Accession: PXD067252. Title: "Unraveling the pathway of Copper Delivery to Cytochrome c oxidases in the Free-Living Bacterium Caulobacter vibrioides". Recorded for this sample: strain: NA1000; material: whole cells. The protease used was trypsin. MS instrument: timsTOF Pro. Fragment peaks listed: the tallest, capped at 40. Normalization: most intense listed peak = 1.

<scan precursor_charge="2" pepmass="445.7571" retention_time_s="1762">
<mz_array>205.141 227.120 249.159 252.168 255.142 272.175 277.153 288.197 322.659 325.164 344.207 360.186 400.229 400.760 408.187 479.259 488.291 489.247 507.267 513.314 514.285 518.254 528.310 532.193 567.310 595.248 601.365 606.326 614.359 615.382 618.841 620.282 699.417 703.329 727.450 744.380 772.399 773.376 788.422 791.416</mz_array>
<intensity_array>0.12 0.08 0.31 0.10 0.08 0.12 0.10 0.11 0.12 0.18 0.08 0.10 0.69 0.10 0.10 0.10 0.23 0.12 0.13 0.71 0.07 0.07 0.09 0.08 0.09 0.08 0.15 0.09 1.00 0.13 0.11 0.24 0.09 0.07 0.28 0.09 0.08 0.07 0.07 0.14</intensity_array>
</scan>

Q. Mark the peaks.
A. 249.159 (a2), 255.142 (y2-NH3), 272.175 (y2), 277.153 (b2), 360.186 (b3-H2O), 400.229 (y4), 513.314 (y5), 614.359 (y6), 727.450 (y7)

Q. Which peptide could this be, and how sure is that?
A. YLTLGAPR
Conf.: almost certain

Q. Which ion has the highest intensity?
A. m/z 614.359 = y6; the last 6 residues (TLGAPR), charge 1+.

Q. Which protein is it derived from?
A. TonB-dependent receptor (CCNA_03023, A0A0H3CAJ6), residues 704 to 711.

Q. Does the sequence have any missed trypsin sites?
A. No, none.